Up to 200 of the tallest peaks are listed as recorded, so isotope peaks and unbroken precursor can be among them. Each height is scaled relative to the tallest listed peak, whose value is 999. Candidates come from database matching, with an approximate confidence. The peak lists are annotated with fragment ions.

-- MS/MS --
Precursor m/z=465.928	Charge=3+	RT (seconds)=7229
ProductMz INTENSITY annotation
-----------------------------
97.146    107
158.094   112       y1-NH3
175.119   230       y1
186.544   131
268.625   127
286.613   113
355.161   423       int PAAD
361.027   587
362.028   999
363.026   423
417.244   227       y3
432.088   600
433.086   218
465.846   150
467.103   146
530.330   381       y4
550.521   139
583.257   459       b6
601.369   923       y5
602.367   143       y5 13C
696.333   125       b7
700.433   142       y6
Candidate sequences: {"PMPAADLVALLER": "99%"}
PTMs: none | Calculated mass: 1394.7592 Da | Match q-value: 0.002 | Protein: Propionate 3-nitronate monooxygenase (Pden_3785, A1B8K7) | Species: Paracoccus denitrificans | Precursor neutral mass: 1394.762 Da | Order not fixed by the main ion series: P1-D6, L11-E12

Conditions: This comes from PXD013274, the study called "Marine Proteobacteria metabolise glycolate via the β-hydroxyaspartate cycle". Sample source (organism): Paracoccus denitrificans PD1222. Sample details: strain: PD1222; material: cells; time: mid-exponential phase; extract: SDS lysate, tryptic peptides (SP3). Digestion: trypsin. Spectra from Q Exactive.